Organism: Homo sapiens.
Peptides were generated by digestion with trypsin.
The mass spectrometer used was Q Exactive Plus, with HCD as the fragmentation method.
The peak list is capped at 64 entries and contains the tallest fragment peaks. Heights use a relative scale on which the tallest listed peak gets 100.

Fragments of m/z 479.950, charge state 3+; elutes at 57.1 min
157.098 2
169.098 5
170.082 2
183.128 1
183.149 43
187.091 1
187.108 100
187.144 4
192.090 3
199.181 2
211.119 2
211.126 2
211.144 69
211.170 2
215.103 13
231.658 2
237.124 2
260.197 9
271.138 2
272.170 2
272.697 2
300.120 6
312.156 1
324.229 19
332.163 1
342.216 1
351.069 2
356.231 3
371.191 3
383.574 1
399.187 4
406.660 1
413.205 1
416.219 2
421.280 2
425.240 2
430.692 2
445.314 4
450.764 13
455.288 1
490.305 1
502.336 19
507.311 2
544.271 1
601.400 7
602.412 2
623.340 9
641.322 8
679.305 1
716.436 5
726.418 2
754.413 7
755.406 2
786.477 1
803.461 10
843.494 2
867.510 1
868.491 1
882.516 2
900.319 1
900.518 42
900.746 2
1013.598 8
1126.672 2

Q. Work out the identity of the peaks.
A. {"y2": 260.197, "y3": 502.336, "y4": 601.400, "y5": 716.436, "y6": 803.461, "y7": 900.518, "y7²⁺": 450.764, "y8": 1013.598, "y8²⁺": 507.311, "y9": 1126.672, "b2": 215.103, "b3": 312.156, "b4": 425.240, "y7-H2O": 882.516, "a2": 187.108, "int PL-CO": 183.149, "int PL": 211.144, "int PSD": 300.120, "int PLL": 324.229, "int VK[GG]": 342.216, "int K[GG]L": 356.231, "int PSDV": 399.187, "int LPSD": 413.205, "int PLLP": 421.280, "int SDVK[GG]": 544.271, "int PLLPSD": 623.340, "int PSDVK[GG]": 641.322, "int PSDVK[GG]L": 754.413}

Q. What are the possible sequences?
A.
1) DVPLLPSDVK[GG]LK (0.99)

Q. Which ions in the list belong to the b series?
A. b2, b3 and b4.